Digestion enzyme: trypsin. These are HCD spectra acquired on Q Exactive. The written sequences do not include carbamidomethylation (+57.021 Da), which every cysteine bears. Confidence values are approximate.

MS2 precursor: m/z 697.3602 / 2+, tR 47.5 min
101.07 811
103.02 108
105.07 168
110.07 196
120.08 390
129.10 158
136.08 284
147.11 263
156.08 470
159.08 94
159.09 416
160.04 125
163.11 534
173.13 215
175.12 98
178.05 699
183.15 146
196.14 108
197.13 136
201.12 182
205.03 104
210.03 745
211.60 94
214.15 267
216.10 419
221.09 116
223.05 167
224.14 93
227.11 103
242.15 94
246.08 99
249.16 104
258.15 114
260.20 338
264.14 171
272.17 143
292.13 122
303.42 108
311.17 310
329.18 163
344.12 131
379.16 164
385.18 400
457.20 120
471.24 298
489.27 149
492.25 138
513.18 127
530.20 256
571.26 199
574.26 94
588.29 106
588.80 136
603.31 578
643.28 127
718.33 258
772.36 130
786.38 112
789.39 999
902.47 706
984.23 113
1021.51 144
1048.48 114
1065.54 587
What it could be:
* LSQYLWNNDIK (99%)
Mass error: +1.5 ppm | Bonds covered: 8 of 10 | Order not shown by the fragments: L1-S2, N8-D9
Marked peaks:
101.07 811 immonium Q
103.02 108 n/a
105.07 168 n/a
110.07 196 n/a
120.08 390 n/a
129.10 158 y1-H2O
136.08 284 immonium Y
147.11 263 y1
156.08 470 n/a
159.08 94 n/a
159.09 416 immonium W
160.04 125 n/a
163.11 534 n/a
173.13 215 a2
175.12 98 n/a
178.05 699 n/a
183.15 146 n/a
196.14 108 n/a
197.13 136 n/a
201.12 182 b2
205.03 104 n/a
210.03 745 n/a
211.60 94 n/a
214.15 267 n/a
216.10 419 n/a
221.09 116 n/a
223.05 167 n/a
224.14 93 n/a
227.11 103 n/a
242.15 94 n/a
246.08 99 n/a
249.16 104 n/a
258.15 114 n/a
260.20 338 y2
264.14 171 n/a
272.17 143 n/a
292.13 122 n/a
303.42 108 n/a
311.17 310 b3-H2O
329.18 163 b3
344.12 131 NND internal
379.16 164 SQY internal
385.18 400 n/a
457.20 120 NNDI internal
471.24 298 n/a
489.27 149 y4
492.25 138 b4
513.18 127 n/a
530.20 256 WNND internal
571.26 199 n/a
574.26 94 n/a
588.29 106 b5-NH3
588.80 136 y9-NH3^2+
603.31 578 y5
643.28 127 n/a
718.33 258 n/a
772.36 130 y6-NH3
786.38 112 n/a
789.39 999 y6
902.47 706 y7
984.23 113 n/a
1021.51 144 n/a
1048.48 114 n/a
1065.54 587 y8